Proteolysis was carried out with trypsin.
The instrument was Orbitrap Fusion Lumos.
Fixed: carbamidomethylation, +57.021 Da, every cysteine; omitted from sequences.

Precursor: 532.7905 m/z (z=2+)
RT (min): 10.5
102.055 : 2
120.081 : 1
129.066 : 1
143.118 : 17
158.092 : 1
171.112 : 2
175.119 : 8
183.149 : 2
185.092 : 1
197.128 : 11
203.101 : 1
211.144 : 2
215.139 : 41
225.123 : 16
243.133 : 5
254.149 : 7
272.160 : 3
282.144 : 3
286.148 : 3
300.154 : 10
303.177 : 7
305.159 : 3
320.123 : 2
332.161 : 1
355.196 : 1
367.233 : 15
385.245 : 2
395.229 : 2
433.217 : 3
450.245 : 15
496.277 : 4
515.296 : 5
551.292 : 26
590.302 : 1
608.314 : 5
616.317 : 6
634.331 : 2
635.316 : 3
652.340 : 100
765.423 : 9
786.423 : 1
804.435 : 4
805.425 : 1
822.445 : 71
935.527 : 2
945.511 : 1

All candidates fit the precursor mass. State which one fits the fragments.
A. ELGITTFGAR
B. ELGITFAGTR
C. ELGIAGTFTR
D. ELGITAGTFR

ELGITTFGAR, labeled A. Matched fragment ions of the b and y series: 10 for A, 8 for B, 7 for C and 8 for D.

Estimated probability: 0.99
Explained peaks: 175.119 y1, 303.177 y3, 450.245 y4, 551.292 y5, 652.340 y6, 765.423 y7, 822.445 y8, 935.527 y9, 243.133 b2, 300.154 b3, 158.092 y1-NH3, 286.148 y3-NH3, 433.217 y4-NH3, 634.331 y6-H2O, 635.316 y6-NH3, 804.435 y8-H2O, 805.425 y8-NH3, 225.123 b2-H2O, 282.144 b3-H2O, 395.229 b4-H2O, 496.277 b5-H2O, 102.055 a1, 215.139 a2, 272.160 a3, 129.066 int. GA, 143.118 int. LG-CO, 171.112 int. LG, 185.092 int. TT-H2O, 203.101 int. TT, 385.245 int. LGIT, 120.081 imm F